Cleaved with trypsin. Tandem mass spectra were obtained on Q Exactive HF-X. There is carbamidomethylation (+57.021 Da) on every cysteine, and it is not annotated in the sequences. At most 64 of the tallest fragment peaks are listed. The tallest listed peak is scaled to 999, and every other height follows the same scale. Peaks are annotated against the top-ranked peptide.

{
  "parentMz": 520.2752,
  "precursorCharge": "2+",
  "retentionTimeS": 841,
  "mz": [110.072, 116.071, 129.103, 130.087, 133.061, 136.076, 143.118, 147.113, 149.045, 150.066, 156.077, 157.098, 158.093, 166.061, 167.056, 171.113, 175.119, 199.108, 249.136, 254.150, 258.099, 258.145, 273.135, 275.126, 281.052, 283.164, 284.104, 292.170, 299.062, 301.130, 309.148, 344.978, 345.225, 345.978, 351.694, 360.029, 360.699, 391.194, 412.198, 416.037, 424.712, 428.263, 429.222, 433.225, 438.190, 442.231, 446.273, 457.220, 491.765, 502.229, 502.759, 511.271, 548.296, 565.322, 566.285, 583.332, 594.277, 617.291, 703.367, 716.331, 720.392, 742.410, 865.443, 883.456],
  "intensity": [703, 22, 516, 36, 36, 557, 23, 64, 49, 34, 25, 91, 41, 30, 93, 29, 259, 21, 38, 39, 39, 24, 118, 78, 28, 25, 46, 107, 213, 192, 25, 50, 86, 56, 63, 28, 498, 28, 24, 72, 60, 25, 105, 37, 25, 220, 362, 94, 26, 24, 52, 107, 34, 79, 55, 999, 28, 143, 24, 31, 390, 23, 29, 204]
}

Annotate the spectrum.
175.119 = y1, 345.225 = y3, 446.273 = y4, 583.332 = y5, 292.170 = y5^2, 720.392 = y6, 360.699 = y6^2, 883.456 = y7, 442.231 = y7^2, 491.765 = y8^2, 157.098 = b2, 457.220 = b4, 594.277 = b5, 433.225 = b8^2, 158.093 = y1-NH3, 428.263 = y4-H2O, 565.322 = y5-H2O, 283.164 = y5-H2O^2, 703.367 = y6-NH3, 351.694 = y6-H2O^2, 129.103 = a2, 429.222 = a4, 566.285 = a5, 511.271 = prec-H2O^2, 143.118 = internal GL-CO, 171.113 = internal GL, 273.135 = internal YH-CO, 275.126 = internal HH, 301.130 = internal YH, 438.190 = internal YHH, 110.072 = imm(H), 136.076 = imm(Y)

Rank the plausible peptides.
GVYHHTGLR (0.99)

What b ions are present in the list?
b2, b4, b5 and b8.